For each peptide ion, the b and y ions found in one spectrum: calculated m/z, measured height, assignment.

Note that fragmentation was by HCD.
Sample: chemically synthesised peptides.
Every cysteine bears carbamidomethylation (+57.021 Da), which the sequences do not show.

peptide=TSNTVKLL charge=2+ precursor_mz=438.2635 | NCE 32
132.102(52) y1
189.087(81) b2
245.186(24) y2
303.130(19) b3
373.281(100) y3
404.178(16) b4
472.349(32) y4
503.246(10) b5
573.397(27) y5
687.440(38) y6
744.425(13) b7
774.472(19) y7

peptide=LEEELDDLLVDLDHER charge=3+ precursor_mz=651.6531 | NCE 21
243.134(41) b2
372.177(6) b3
392.683(1) y6++
442.217(2) y7++
501.219(4) b4
612.815(2) y10++
614.303(4) b5
669.331(1) y5
670.328(16) y11++
726.870(16) y12++
784.358(3) y6
791.391(20) y13++
855.913(100) y14++
883.427(3) y7
920.434(17) y15++
996.511(1) y8

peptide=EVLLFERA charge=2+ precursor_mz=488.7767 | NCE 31
229.118(26) b2
246.156(8) y2
318.179(2) y5++
342.202(7) b3
375.199(18) y3
522.267(100) y4
635.351(71) y5
748.435(69) y6
847.504(2) y7

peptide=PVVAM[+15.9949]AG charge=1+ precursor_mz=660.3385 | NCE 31
197.128(70) b2
294.112(58) y3
296.197(100) b3
365.149(76) y4
367.234(99) b4
464.217(49) y5
514.269(95) b5
563.286(4) y6
585.307(88) b6

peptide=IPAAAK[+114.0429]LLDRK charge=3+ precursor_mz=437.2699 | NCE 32
147.113(11) y1
152.111(2) y2++
211.144(6) b2
266.166(2) y4++
303.214(38) y2
322.708(2) y5++
333.700(4) b6++
418.241(32) y3
443.777(17) y6++
479.296(26) y7++
514.814(58) y8++
531.325(58) y4
550.333(89) y9++
598.859(100) y10++
644.409(52) y5
666.393(7) b6
779.477(3) b7
886.547(19) y6
957.584(22) y7
1028.621(21) y8
1099.658(14) y9

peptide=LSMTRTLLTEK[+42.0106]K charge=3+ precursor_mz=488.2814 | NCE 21
201.123(20) b2
274.158(2) y4++
317.218(3) y2
330.700(2) y5++
345.684(2) b6++
402.226(6) b7++
446.261(3) y3
458.768(4) b8++
515.816(2) y8++
547.309(14) y4
566.340(14) y9++
631.860(89) y10++
660.393(12) y5
675.376(100) y11++
690.360(3) b6
803.444(6) b7

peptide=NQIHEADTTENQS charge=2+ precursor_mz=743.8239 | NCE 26
106.050(3) y1
234.108(38) y2
243.109(85) b2
348.151(45) y3
356.193(8) b3
455.207(5) b8++
493.252(15) b4
570.252(18) b10++
578.242(9) y5
622.294(19) b5
627.273(59) b11++
691.303(100) b12++
693.331(28) b6
808.358(36) b7
909.406(29) b8
1010.454(33) b9
1139.496(84) b10
1253.539(51) b11

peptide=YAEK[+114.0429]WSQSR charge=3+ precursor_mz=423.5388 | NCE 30
175.119(10) y1
235.108(24) b2
239.124(2) y4++
262.151(24) y2
364.150(5) b3
390.210(36) y3
453.233(11) y6++
477.242(100) y4
517.754(1) y7++
553.273(4) y8++
606.288(4) b4
663.321(63) y5
905.459(6) y6

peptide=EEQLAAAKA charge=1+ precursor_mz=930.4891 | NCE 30
218.150(55) y2
289.187(33) y3
360.224(61) y4
387.151(100) b3
431.261(41) y5
500.235(43) b4
544.345(22) y6
571.272(82) b5
642.309(86) b6
713.346(31) b7

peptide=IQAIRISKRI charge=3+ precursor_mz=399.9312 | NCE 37
132.102(5) y1
242.150(11) b2
288.203(8) y2
313.187(8) b3
386.761(26) y6++
416.298(13) y3
443.303(11) y7++
478.822(100) y8++
503.330(68) y4
533.846(13) b9++
542.851(97) y9++
582.372(8) b5
616.414(37) y5

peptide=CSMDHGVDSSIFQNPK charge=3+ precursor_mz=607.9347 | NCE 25
147.113(9) y1
244.166(12) y2
248.070(2) b2
317.171(14) y5++
344.613(5) b6++
358.208(5) y3
373.713(5) y6++
394.147(5) b7++
451.660(16) b8++
486.267(19) y4
495.176(2) b9++
538.692(5) b10++
633.336(100) y5
722.347(5) y13++
746.420(23) y6
787.867(14) y14++
833.452(14) y7
902.313(5) b8
920.484(12) y8
1035.510(5) y9
1076.377(16) b10
1189.461(5) b11

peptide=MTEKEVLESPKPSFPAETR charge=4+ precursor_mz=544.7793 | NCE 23
175.119(1) y1
233.095(3) b2
276.167(5) y2
287.153(100) y5++
359.676(1) b6++
360.687(2) y6++
405.209(16) y3
406.216(3) y11+++
416.218(4) b7++
476.246(20) y4
480.739(4) b8++
486.924(2) y13+++
516.777(2) y9++
524.255(5) b9++
535.273(6) b14+++
565.304(6) y10++
573.299(48) y5
591.303(2) b16+++
608.820(10) y11++
619.276(2) b5
648.674(5) y17+++
673.341(14) y12++
682.357(11) y18+++
718.344(11) b6
720.367(10) y6
728.871(25) b13++
729.883(11) y13++
802.405(45) b14++
831.428(7) b7
886.450(4) b16++
904.452(2) y8
960.471(12) b8
1047.503(5) b9

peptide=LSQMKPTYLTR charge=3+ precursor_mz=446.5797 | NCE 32
175.119(5) y1
201.123(12) b2
276.167(2) y2
375.711(7) y6++
389.251(11) y3
439.758(10) y7++
475.244(2) b8++
505.279(2) y8++
552.314(14) y4
569.308(5) y9++
612.824(30) y10++
653.362(8) y5
750.414(100) y6
878.509(14) y7
1009.550(9) y8

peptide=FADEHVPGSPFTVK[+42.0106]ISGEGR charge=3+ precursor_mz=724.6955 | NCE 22
232.140(10) y2
361.183(9) y3
394.717(18) y7++
418.204(48) y4
444.251(11) y8++
494.775(15) y9++
505.237(100) y5
519.238(4) b10++
592.772(6) b11++
616.835(30) y11++
618.321(99) y6
643.296(32) b12++
692.830(10) b13++
699.310(32) b6
737.388(27) y14++
777.883(92) b14++
788.426(74) y7
834.425(33) b15++
877.941(24) b16++
887.495(28) y8
940.416(23) b9
988.542(24) y9
1184.537(15) b11
1285.585(13) b12
1384.653(14) b13